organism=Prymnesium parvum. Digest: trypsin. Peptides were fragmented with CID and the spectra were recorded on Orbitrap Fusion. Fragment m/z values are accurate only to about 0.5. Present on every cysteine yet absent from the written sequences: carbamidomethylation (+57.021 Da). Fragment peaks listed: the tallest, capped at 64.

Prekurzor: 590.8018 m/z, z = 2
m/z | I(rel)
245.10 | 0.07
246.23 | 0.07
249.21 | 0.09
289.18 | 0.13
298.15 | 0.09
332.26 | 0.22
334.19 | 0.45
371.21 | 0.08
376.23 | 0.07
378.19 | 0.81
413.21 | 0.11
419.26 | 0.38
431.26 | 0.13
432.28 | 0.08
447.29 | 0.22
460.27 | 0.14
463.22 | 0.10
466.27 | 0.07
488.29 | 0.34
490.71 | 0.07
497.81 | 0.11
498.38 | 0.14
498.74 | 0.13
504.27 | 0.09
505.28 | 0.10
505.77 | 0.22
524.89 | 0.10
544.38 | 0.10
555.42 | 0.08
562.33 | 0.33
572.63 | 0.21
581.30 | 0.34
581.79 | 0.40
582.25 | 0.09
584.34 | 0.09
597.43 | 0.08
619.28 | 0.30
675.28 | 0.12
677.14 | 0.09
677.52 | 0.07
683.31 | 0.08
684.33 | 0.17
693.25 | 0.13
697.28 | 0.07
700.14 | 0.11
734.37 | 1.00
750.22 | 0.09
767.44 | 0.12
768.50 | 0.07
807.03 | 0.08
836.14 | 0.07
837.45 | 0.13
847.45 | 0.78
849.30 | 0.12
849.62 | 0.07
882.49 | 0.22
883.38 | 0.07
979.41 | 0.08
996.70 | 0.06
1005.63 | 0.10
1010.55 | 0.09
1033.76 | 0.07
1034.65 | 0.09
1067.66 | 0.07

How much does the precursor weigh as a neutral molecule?
It comes to 1179.589 Da, via (m/z − 1.00728) × 2.

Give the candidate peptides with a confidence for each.
- LGYLDMGVNAK, 99%

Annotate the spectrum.
734.37 (y7+), 847.45 (y8+), 334.19 (b3+), 581.79 (precursor-H2O++), 419.26 (a4+), 488.29 (y5+), 562.33 (b5+), 619.28 (y6+), 505.77 (y9++), 447.29 (b4+), 332.26 (y3+), 431.26 (y4+), 693.25 (b6+), 675.28 (b6-H2O+), 849.30 (b8+), 413.21 (y4-H2O+), 544.38 (b5-H2O+), 1010.55 (y9+), 1034.65 (b10+), 750.22 (b7+), 1067.66 (y10+)

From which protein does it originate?
Uncharacterized protein (AB1Y20_023269, A0AB34JE17), residues 216 to 226.

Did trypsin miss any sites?
The peptide contains none.